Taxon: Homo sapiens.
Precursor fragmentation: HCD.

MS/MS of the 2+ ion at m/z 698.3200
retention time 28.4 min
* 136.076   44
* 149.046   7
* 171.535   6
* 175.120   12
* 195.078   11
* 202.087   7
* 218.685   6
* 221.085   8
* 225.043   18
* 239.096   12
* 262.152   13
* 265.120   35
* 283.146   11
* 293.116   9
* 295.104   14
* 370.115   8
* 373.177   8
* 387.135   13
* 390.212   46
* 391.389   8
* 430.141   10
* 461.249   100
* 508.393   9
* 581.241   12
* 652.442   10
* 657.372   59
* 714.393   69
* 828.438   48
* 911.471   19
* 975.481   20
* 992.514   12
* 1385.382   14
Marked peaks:
461.249: y5
714.393: y8
657.372: y7
828.438: y9
390.212: y4
136.076: immonium Y
265.120: a2
975.481: y10
911.471: y10-CH4SO
262.152: y2
175.120: y1
293.116: b2
Best hit: YEQM[Oxidation]NGPVAGASR
Match confidence: confident
Also possible: n/a
Modified residues: oxidation on M4 | Bond coverage: 9 of 12 | Protein match: Elongation factor 1-delta (EEF1D, P29692) | Position in protein: 26-38 | Organism: Homo sapiens | Precursor neutral mass: 1394.625 Da | Stretches of unproven order: Y1-E2, P7-V8, G10-A11